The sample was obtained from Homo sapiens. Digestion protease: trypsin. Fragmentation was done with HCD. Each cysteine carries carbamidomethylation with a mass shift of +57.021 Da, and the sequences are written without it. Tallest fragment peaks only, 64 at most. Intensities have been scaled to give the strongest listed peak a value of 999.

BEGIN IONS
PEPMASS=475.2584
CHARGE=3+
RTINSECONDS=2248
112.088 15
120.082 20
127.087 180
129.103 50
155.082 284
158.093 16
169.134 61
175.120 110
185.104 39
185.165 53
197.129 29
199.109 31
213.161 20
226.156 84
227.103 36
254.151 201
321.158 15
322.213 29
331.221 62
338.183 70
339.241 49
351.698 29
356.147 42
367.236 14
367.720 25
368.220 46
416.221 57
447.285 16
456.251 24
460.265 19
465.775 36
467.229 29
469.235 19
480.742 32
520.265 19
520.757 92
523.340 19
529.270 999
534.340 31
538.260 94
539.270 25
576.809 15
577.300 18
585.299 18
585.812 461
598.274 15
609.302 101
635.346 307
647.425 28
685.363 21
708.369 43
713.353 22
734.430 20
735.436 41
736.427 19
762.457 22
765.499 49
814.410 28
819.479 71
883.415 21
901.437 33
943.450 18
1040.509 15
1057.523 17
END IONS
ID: GPVLPQ(+0.98)ELEERR
Probability correct: 0.99
Molecular formula: C61H102N18O21 | Calculated mass: 1422.7467 Da | Explained intensity: 77% | Bonds covered: 10 of 11 | From protein: Rhophilin-1 (RHPN1, Q8TCX5) | Location: 392-403 | Residues the ladder does not order: L8-E9
Matched peaks: 529.270 is y8++ | 585.812 is y9++ | 635.346 is y10++ | 155.082 is b2 | 254.151 is b3 | 127.087 is a2 | 175.120 is y1 | 520.757 is y8-NH3++ | 226.156 is a3 | 331.221 is y2 | 169.134 is int(PV-CO) | 416.221 is y6++ | 185.165 is int(VL-CO) | 339.241 is a4 | 356.147 is int(PQ(+0.98)E) | 227.103 is int(PQ(+0.98)) | 480.742 is y7++ | 199.109 is int(PQ(+0.98)-CO) | 351.698 is y5++ | 197.129 is int(PV) | 814.410 is y6-NH3 | 456.251 is y11+++ | 685.363 is y5-NH3 | 213.161 is int(VL) | 520.265 is y8-H2O++ | 460.265 is y3 | 943.450 is y7-NH3 | 577.300 is y9-NH3++ | 1057.523 is y8 | 158.093 is y1-NH3 | 598.274 is int(PQ(+0.98)ELE) | 112.088 is imm. R-NH3 | 576.809 is y9-H2O++ | 1040.509 is y8-NH3 | 367.236 is b4